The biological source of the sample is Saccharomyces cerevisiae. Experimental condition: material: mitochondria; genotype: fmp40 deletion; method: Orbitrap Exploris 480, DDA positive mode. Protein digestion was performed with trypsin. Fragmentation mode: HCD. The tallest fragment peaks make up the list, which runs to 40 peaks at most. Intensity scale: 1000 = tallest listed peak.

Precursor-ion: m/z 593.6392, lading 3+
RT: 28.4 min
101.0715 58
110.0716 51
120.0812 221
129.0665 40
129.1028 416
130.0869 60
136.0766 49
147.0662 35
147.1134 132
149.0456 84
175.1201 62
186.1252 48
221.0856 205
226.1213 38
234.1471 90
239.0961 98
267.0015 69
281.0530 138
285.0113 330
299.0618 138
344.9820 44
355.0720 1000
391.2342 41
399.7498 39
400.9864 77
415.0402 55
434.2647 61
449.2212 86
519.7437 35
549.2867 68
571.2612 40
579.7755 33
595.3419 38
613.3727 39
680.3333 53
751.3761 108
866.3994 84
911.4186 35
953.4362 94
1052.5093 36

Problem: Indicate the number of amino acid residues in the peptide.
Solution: 16 residues in total.

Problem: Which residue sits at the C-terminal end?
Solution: Lysine, i.e. K.

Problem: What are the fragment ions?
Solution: 147.1134 y1; 234.1471 y2; 434.2647 y4; 549.2867 y5; 680.3333 y6; 751.3761 y7; 866.3994 y8; 953.4362 y9; 1052.5093 y10; 613.3727 b5; 129.1028 y1-H2O; 130.0869 y1-NH3; 120.0812 b2-H2O^2+; 101.0715 imm(Q)

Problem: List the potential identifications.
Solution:
#1 KQLDKNVSDAMDSLSK - confident

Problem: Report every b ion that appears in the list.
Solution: b5.